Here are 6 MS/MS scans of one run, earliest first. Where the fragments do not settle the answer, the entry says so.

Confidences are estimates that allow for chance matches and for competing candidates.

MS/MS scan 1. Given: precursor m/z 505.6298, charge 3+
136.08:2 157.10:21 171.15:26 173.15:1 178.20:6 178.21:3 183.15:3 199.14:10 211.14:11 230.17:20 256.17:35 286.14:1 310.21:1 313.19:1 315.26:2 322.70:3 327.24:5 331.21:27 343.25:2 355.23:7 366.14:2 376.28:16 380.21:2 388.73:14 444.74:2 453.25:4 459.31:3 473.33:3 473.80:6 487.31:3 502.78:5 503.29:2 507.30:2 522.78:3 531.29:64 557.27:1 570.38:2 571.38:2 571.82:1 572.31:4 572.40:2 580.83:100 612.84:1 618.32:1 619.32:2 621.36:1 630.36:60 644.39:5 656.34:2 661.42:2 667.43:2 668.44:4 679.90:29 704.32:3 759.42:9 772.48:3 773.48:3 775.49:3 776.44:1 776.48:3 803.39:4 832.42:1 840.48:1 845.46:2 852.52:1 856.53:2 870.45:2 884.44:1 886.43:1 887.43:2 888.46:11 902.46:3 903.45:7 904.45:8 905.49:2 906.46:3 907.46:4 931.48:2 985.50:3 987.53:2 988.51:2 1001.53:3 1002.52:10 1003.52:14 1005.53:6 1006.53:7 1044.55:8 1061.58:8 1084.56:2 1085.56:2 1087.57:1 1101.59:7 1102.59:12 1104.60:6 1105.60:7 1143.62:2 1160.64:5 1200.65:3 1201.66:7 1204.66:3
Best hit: GVVVVGVEDREK[TMT6plex]
Assignment confidence: 0.99
Matched intensity: 70%
Source protein: Translational activator of cytochrome c oxidase 1 (Taco1, Q8K0Z7)
Residues: 184-195
Precursor neutral mass: 1513.868 Da
Marked peaks: [(157.10, "b2+"), (171.15, "internal-VV-CO"), (199.14, "internal-VV"), (230.17, "intact tag"), (256.17, "b3+"), (286.14, "internal-GVE"), (322.70, "y3-NH3++"), (327.24, "a4+"), (331.21, "y3++"), (355.23, "b4+"), (376.28, "y1+"), (380.21, "y4-NH3++"), (388.73, "y4++"), (444.74, "y5-NH3++"), (453.25, "y5++"), (487.31, "y2-H2O+"), (502.78, "y6++"), (522.78, "y7-NH3++"), (531.29, "y7++"), (571.82, "y8-H2O++"), (572.31, "y8-NH3++"), (580.83, "y8++"), (621.36, "y9-H2O++"), (630.36, "y9++"), (644.39, "y3-NH3+"), (661.42, "y3+"), (679.90, "y10++"), (759.42, "y4-NH3+"), (776.44, "y4+"), (888.46, "y5-NH3+"), (905.49, "y5+"), (987.53, "y6-NH3+"), (1044.55, "y7-NH3+"), (1061.58, "y7+"), (1143.62, "y8-NH3+"), (1160.64, "y8+")]

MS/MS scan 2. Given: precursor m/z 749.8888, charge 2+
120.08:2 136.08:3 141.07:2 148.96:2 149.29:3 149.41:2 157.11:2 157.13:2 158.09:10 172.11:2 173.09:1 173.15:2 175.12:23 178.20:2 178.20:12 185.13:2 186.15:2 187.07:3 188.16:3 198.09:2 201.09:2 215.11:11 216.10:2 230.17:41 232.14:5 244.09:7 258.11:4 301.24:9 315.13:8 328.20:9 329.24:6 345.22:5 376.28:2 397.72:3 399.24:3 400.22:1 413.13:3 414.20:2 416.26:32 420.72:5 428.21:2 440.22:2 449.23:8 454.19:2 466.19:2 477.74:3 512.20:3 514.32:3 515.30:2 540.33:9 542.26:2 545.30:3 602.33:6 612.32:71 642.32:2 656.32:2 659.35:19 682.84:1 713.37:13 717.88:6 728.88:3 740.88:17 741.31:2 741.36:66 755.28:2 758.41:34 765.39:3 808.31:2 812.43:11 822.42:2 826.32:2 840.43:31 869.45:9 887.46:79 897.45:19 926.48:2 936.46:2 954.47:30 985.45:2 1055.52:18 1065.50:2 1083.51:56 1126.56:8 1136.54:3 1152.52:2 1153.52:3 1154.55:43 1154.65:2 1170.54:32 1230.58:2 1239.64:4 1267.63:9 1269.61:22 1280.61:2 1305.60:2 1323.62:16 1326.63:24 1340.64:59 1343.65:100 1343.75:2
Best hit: [TMT6plex]-VN[Ammonia-loss]ADEVGGEALGR
Assignment confidence: 0.45
Lower-ranked matches: something else - 0.55
Precursor neutral mass: 1497.763 Da
Marked peaks: [(157.11, "y1-H2O+"), (157.13, "internal-AL-CO"), (158.09, "y1-NH3+"), (173.09, "internal-EA-CO"), (175.12, "y1+"), (185.13, "internal-AL"), (187.07, "internal-AD"), (201.09, "internal-EA"), (215.11, "y2-NH3+"), (230.17, "intact tag"), (232.14, "y2+"), (244.09, "internal-GGE"), (258.11, "internal-GEA"), (301.24, "a1+"), (315.13, "internal-GGEA"), (328.20, "y3-NH3+"), (329.24, "b1+"), (345.22, "y3+"), (399.24, "y4-NH3+"), (413.13, "internal-N[Ammonia-loss]ADE"), (416.26, "y4+"), (545.30, "y5+"), (602.33, "y6+"), (612.32, "b4+"), (642.32, "y7-NH3+"), (659.35, "y7+"), (713.37, "a5+"), (740.88, "p-H2O++"), (741.36, "b5+"), (758.41, "y8+"), (812.43, "a6+"), (822.42, "b6-H2O+"), (840.43, "b6+"), (869.45, "y9-H2O+"), (887.46, "y9+"), (897.45, "b7+"), (926.48, "a8+"), (936.46, "b8-H2O+"), (954.47, "b8+"), (985.45, "y10-NH3+"), (1055.52, "a9+"), (1065.50, "b9-H2O+"), (1083.51, "b9+"), (1126.56, "a10+"), (1136.54, "b10-H2O+"), (1152.52, "y12-H2O+"), (1153.52, "y12-NH3+"), (1154.55, "b10+"), (1170.54, "y12+"), (1239.64, "a11+"), (1267.63, "b11+")]

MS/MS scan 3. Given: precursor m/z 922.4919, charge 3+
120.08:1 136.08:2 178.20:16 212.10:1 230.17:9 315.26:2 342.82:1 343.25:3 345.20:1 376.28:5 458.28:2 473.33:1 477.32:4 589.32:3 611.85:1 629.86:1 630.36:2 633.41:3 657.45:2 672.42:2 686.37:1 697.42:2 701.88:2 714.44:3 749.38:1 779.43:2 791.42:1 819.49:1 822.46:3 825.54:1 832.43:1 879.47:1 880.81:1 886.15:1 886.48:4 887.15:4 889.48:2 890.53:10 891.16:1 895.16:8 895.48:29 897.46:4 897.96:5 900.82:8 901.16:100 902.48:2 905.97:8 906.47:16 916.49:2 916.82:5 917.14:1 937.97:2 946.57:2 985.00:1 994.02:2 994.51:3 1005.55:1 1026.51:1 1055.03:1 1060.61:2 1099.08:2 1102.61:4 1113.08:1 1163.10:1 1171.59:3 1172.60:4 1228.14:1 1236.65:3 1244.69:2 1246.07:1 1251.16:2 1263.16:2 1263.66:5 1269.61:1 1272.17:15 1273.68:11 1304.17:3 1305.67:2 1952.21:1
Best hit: [TMT6plex]-IASGRPYNPSM[Oxidation]SRPDAWGVTK[TMT6plex] selected as M+1
Assignment confidence: 0.85
Lower-ranked matches: something else - 0.15
Matched intensity: 45%
Source protein: Betaine--homocysteine S-methyltransferase 1 (Bhmt, O35490)
Residues: 357-377
Precursor neutral mass: 2764.454 Da (M+1 peak)
Marked peaks: [(136.08, "Imm-Y"), (230.17, "intact tag"), (315.26, "a1+"), (343.25, "b1+"), (376.28, "y1+"), (473.33, "a3+"), (477.32, "y2+"), (629.86, "y9++"), (630.36, "y9++ isotope"), (633.41, "y4+"), (697.42, "b5-NH3+"), (714.44, "b5+"), (819.49, "y5+"), (890.53, "y6+"), (900.82, "p-CH4SO+++"), (901.16, "p-CH4SO+++ isotope"), (916.49, "p-NH3+++"), (916.82, "p-NH3+++ isotope"), (937.97, "b15++"), (1005.55, "y7+"), (1102.61, "y8+")]

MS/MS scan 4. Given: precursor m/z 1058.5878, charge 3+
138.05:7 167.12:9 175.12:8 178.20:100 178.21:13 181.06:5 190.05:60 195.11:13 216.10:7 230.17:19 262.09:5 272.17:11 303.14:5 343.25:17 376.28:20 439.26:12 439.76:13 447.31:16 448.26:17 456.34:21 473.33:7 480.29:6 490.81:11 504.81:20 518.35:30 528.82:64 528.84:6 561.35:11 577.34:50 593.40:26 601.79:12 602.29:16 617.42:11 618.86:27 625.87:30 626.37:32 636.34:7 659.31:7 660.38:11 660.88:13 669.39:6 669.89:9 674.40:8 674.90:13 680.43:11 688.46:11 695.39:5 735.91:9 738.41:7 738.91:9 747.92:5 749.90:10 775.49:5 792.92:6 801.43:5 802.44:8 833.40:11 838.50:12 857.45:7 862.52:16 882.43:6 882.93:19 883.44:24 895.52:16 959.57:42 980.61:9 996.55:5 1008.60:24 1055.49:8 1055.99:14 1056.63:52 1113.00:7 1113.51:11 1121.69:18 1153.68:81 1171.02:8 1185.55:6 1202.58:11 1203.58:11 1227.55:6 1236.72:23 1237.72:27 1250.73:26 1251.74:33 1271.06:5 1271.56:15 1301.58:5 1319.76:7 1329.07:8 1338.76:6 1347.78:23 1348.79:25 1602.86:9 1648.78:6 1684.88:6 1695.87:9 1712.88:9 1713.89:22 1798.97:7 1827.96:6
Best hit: [TMT6plex]-LIHSGTGLLDTC[Carbamidomethyl]SQIPPPPPSSAVAAK[TMT6plex] selected as M+1
Assignment confidence: 0.99
Matched intensity: 65%
Source protein: Isoform D of Cytosolic acyl coenzyme A thioester hydrolase (Acot7, Q91V12-4)
Residues: 15-41
Precursor neutral mass: 3172.742 Da (M+1 peak)
Marked peaks: [(167.12, "internal-PP-CO"), (195.11, "internal-PP"), (216.10, "internal-SQ"), (230.17, "intact tag"), (262.09, "internal-TC[Carbamidomethyl]"), (343.25, "b1+"), (376.28, "y1+"), (439.26, "b7-H2O++"), (439.76, "b7-H2O++ isotope"), (447.31, "y2+"), (448.26, "b7++"), (456.34, "b2+"), (480.29, "y8++"), (504.81, "b8++"), (518.35, "y3+"), (528.82, "y9++"), (561.35, "b9++"), (577.34, "y10++"), (593.40, "b3+"), (617.42, "y4+"), (618.86, "b10++"), (625.87, "y11++"), (626.37, "y11++ isotope"), (660.38, "b11-H2O++"), (660.88, "b11-H2O++ isotope"), (669.39, "b11++"), (669.89, "b11++ isotope"), (674.40, "y12++"), (674.90, "y12++ isotope"), (680.43, "b4+"), (688.46, "y5+"), (775.49, "y6+"), (792.92, "b13++"), (838.50, "b6+"), (862.52, "y7+"), (895.52, "b7+"), (959.57, "y8+"), (980.61, "a8+"), (1008.60, "b8+"), (1056.63, "y9+"), (1121.69, "b9+"), (1153.68, "y10+"), (1236.72, "b10+"), (1237.72, "b10+ isotope"), (1250.73, "y11+"), (1251.74, "y11+ isotope"), (1319.76, "b11-H2O+"), (1347.78, "y12+"), (1348.79, "y12+ isotope"), (1684.88, "a14+"), (1695.87, "b14-NH3+"), (1712.88, "b14+"), (1713.89, "b14+ isotope")]

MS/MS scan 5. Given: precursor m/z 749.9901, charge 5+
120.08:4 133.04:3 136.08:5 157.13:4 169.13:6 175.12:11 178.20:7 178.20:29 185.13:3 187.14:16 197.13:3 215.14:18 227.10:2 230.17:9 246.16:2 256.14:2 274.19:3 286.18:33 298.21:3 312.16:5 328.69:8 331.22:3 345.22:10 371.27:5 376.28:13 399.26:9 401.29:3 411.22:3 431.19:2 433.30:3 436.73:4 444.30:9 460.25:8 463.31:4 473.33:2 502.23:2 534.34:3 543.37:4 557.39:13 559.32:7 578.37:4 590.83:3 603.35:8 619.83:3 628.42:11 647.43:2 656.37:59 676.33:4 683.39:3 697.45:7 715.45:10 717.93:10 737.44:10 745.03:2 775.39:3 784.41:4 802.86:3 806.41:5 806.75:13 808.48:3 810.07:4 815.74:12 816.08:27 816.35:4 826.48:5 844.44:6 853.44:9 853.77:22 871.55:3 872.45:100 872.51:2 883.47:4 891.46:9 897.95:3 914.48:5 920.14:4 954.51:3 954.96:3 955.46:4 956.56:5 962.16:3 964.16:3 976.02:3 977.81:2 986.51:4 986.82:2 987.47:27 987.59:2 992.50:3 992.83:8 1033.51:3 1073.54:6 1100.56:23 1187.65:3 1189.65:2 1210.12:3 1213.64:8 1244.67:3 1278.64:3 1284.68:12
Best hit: [TMT6plex]-TLLASVGASC[Carbamidomethyl]HSNHEDRPSPVLLSC[Carbamidomethyl]GIPVDVAR selected as M+2
Assignment confidence: 0.95
Matched intensity: 41%
Source protein: Selenocysteine lyase (Scly, Q9JLI6)
Residues: 366-398
Precursor neutral mass: 3744.914 Da (M+2 peak)
Marked peaks: [(133.04, "Imm-C(cam)"), (175.12, "y1+"), (230.17, "intact tag"), (246.16, "y2+"), (298.21, "internal-LLA"), (312.16, "internal-PVD"), (328.69, "y6++"), (331.22, "b1+"), (345.22, "y3+"), (411.22, "internal-PVDV"), (444.30, "b2+"), (460.25, "y4+"), (557.39, "b3+"), (559.32, "y5+"), (628.42, "b4+"), (656.37, "y6+"), (697.45, "b5-H2O+"), (715.45, "b5+"), (806.75, "y22+++"), (808.48, "y8-H2O+"), (815.74, "b21+++"), (816.08, "b21+++ isotope"), (826.48, "y8+"), (853.44, "b22+++"), (853.77, "b22+++ isotope"), (871.55, "b7+"), (920.14, "b24+++"), (954.96, "b16++"), (955.46, "b16++ isotope"), (976.02, "y18++"), (986.51, "y9+"), (992.50, "b26+++"), (992.83, "b26+++ isotope"), (1073.54, "y10+"), (1100.56, "y20-NH3++"), (1189.65, "b10+")]

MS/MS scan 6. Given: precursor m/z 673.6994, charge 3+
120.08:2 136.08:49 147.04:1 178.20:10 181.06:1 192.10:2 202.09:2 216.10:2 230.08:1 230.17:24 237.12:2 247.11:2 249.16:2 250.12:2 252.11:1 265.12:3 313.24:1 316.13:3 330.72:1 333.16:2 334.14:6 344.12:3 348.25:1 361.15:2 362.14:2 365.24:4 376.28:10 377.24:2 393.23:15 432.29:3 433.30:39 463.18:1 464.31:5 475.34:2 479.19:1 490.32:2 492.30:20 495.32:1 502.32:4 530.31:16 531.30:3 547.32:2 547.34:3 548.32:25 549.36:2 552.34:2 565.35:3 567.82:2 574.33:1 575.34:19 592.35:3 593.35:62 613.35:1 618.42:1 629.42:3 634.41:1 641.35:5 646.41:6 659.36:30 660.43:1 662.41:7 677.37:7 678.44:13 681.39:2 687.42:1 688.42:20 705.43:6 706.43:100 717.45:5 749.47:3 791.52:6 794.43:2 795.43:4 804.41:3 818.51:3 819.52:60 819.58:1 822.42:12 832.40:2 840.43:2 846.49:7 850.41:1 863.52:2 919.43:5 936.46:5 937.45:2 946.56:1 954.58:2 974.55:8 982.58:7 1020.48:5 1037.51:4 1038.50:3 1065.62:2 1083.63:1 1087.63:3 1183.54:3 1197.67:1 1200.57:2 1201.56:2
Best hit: [TMT6plex]-YVTLIYTNYEN[Ammonia-loss]GK[TMT6plex]
Assignment confidence: 0.75
Lower-ranked matches: something else - 0.25
Precursor neutral mass: 2018.076 Da
Marked peaks: [(136.08, "Imm-Y"), (216.10, "internal-TN"), (230.17, "intact tag"), (237.12, "internal-YT-CO"), (247.11, "internal-YT-H2O"), (265.12, "internal-YT"), (365.24, "a1+"), (376.28, "y1+"), (393.23, "b1+"), (433.30, "y2+"), (464.31, "a2+"), (492.30, "b2+"), (530.31, "y3+"), (565.35, "a3+"), (575.34, "b3-H2O+"), (593.35, "b3+"), (641.35, "y4-H2O+"), (659.36, "y4+"), (678.44, "a4+"), (688.42, "b4-H2O+"), (706.43, "b4+"), (791.52, "a5+"), (804.41, "y5-H2O+"), (819.52, "b5+"), (822.42, "y5+"), (919.43, "y6-NH3+"), (936.46, "y6+"), (954.58, "a6+"), (982.58, "b6+"), (1020.48, "y7-NH3+"), (1037.51, "y7+"), (1065.62, "b7-H2O+"), (1083.63, "b7+"), (1183.54, "y8-NH3+"), (1197.67, "b8+"), (1200.57, "y8+")]

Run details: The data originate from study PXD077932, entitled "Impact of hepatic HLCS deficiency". Sample origin: Mus musculus. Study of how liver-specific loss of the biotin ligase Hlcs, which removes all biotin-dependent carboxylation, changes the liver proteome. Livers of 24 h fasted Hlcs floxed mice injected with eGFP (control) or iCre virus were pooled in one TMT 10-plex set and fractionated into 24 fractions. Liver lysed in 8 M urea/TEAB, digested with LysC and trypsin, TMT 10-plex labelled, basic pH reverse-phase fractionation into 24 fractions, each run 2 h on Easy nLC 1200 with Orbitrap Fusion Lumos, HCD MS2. Recorded for this sample: run type: fraction series; material: liver; genotype: Hlcs floxed; time: 24 h fasted; tmt mix: eGFP-injected control and iCre-injected Hlcs liver knockout; fraction: 10. Cleaved with trypsin. The mass spectrometer used was Orbitrap Fusion Lumos, with HCD as the fragmentation method.